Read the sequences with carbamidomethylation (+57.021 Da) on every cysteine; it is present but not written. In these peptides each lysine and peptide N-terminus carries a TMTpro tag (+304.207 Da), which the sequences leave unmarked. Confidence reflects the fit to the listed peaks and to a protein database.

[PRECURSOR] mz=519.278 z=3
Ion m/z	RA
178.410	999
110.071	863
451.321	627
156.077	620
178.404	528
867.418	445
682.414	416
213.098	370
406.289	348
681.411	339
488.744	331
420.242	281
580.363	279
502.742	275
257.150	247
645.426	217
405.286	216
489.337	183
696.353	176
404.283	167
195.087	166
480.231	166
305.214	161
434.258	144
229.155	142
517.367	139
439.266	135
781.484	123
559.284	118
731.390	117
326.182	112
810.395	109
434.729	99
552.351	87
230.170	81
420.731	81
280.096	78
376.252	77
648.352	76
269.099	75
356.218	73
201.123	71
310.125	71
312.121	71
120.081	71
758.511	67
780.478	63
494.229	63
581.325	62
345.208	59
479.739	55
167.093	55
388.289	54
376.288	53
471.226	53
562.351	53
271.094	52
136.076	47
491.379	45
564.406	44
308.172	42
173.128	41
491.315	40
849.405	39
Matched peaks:
m/z 156.077: y1+
m/z 213.098: y2+
m/z 326.182: y3+
m/z 439.266: y4+
m/z 552.351: y5+
m/z 345.208: y6++
m/z 434.258: b1+
m/z 581.325: b2+
m/z 696.353: b3+
m/z 810.395: b4+
m/z 867.418: b5+
m/z 502.742: b6++
m/z 559.284: b7++
m/z 195.087: y2-H2O+
m/z 308.172: y3-H2O+
m/z 479.739: y9-NH3++
m/z 849.405: b5-H2O+
m/z 494.229: b6-NH3++
m/z 110.071: Imm-H
m/z 120.081: Imm-F
m/z 305.214: tag ion
Top hit: EFDNGHLLLGH (99%)
Mods: only the fixed ones
Monoisotopic mass: 1554.8115 Da
Measured neutral mass: 1554.812 Da
Specificity: one end was not made by the enzyme

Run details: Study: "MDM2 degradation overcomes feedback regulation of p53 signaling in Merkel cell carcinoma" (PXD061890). Species: Homo sapiens. enzyme=trypsin. Acquisition: HCD on Orbitrap Fusion Lumos.